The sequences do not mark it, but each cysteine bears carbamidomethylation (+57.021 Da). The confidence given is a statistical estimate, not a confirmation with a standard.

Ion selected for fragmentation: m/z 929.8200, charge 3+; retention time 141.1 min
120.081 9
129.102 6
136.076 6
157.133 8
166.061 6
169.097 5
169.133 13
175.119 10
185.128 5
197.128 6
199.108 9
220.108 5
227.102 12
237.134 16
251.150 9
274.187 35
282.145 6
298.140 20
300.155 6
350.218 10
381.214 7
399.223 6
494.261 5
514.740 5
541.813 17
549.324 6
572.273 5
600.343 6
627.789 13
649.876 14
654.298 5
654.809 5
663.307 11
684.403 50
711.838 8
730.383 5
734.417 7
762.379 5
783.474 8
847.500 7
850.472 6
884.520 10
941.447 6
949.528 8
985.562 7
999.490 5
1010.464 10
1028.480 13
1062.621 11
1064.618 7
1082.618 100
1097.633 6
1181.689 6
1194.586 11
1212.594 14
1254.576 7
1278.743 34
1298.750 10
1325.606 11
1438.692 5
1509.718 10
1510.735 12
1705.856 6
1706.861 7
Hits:
- AIPTVNHSGTFSPQ[Deamidated]APVPTTVPVVDVR (confidence 0.90)
Chemical formula: C125H199N33O39 | Precursor mass error: -7.9 ppm | Backbone bonds with an ion: 12 of 26 | From protein: Serine/threonine-protein kinase N2 (PKN2, Q16513) | Position in protein: 524-550 | Precursor neutral mass: 2786.438 Da
Identified fragments: 175.119 is y1, 274.187 is y2, 684.403 is y6, 783.474 is y7, 884.520 is y8, 985.562 is y9, 1082.618 is y10, 541.813 is y10++, 1181.689 is y11, 1278.743 is y12, 185.128 is b2, 1212.594 is b12, 1438.692 is b14, 1509.718 is b15, 1705.856 is b17, 1064.618 is y10-H2O, 1194.586 is b12-H2O, 157.133 is a2, 169.097 is int(AP), 169.133 is int(PV-CO), 197.128 is int(PV), 199.108 is int(PT), 227.102 is int(PQ[Deamidated]), 282.145 is int(PTT-H2O), 298.140 is int(PQ[Deamidated]A), 300.155 is int(PTT), 399.223 is int(VPTT), 494.261 is int(PQ[Deamidated]APV), 120.081 is immonium F, 1706.861 is b17 13C

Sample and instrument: The biological material was derived from Homo sapiens. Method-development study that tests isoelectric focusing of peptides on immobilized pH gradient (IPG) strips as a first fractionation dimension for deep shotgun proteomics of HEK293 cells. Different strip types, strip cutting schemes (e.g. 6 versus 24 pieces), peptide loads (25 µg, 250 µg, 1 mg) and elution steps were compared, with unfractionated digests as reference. Experimental condition: run type: fraction series; strain: HEK293; material: cells; dose: 250 µg peptide; fraction: 06. Cleavage enzyme: trypsin. Fragmented by HCD.